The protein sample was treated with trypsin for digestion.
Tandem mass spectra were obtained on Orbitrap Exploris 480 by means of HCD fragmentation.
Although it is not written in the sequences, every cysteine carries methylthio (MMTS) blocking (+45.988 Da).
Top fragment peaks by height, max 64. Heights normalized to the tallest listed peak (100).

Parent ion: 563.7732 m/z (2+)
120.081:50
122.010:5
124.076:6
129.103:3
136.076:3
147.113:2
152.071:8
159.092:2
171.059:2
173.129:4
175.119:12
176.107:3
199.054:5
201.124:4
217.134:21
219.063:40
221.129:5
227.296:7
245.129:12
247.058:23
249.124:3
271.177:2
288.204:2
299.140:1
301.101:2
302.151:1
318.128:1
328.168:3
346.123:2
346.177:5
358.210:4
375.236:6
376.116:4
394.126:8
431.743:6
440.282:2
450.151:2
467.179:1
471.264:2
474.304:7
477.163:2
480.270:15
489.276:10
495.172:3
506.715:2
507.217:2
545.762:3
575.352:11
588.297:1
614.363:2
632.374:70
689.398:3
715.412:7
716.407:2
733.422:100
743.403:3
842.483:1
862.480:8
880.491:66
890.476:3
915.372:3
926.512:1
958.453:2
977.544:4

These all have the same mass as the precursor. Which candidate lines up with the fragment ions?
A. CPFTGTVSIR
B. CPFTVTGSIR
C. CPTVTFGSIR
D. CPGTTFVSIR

A
Counting the matched b and y ions gives 13 for A, 11 for B, 7 for C and 8 for D.

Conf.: 99%
Interpreted peaks:
y1 +R 175.119
y2 +I 288.204
y3 +S 375.236
y4 +V 474.304
y5 +T 575.352
y6 +G 632.374
y7 +T 733.422
y8 +F 880.491
y9 +P 977.544
y9^2+ 489.276
b2 +CP 247.058
b3 +F 394.126
b4 +T 495.172
y2-NH3 271.177
y3-NH3 358.210
y6-H2O 614.363
y7-H2O 715.412
y8-H2O 862.480
y8-H2O^2+ 431.743
y9-H2O^2+ 480.270
b3-H2O 376.116
b4-H2O 477.163
a1 122.010
a2 219.063
a4 467.179
TV-CO internal 173.129
TV internal 201.124
PF-CO internal 217.134
FT-CO internal 221.129
PF internal 245.129
FT internal 249.124
PFT-H2O internal 328.168
PFT internal 346.177
immonium F 120.081